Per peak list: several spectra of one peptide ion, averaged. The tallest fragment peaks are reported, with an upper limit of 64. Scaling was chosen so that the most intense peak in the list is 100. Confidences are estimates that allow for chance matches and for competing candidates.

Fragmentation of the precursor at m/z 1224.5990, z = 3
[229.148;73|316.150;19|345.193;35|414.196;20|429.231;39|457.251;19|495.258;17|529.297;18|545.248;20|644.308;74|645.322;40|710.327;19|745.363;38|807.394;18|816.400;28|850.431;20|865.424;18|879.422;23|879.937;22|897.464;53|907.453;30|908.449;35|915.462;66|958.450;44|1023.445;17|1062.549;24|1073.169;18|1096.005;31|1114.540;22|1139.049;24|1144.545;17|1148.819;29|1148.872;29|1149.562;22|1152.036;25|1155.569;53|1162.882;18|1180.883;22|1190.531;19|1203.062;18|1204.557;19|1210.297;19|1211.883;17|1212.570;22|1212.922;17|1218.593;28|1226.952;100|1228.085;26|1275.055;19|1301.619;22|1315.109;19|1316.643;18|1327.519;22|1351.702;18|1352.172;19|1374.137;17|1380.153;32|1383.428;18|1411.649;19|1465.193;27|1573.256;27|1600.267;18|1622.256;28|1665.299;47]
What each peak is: 229.148 is y2, 457.251 is y4, 850.431 is y8, 907.453 is y9, 1155.569 is y11, 1315.109 is y24²⁺, 1622.256 is y31²⁺, 316.150 is b3, 429.231 is b4, 644.308 is b6, 745.363 is b7, 816.400 is b8, 915.462 is b9, 879.422 is b17²⁺, 1152.036 is b22²⁺, 1411.649 is b27²⁺, 1351.702 is y13-H2O, 897.464 is b9-H2O, 1374.137 is b26-H2O²⁺, 1218.593 is prec-H2O³⁺, 645.322 is b6 isotope, 879.937 is b17²⁺ isotope
Potential peptides:
1. VSELTNTAVGAELTHSFSTNENTLTFGGQHALDPL	90%
Molecular formula: C159H247N43O57
Calculated monoisotopic mass: 3670.7751 Da
Explained intensity: 42%
Order not shown by the fragments: V1-E3, T5-N6, G10-A11, E12-F17, S18-N22, T23-L24, T25-F26, G28-A31, L32-D33, P34-L35

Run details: The sample under study is from Zea mays. Precursor fragmentation: CID.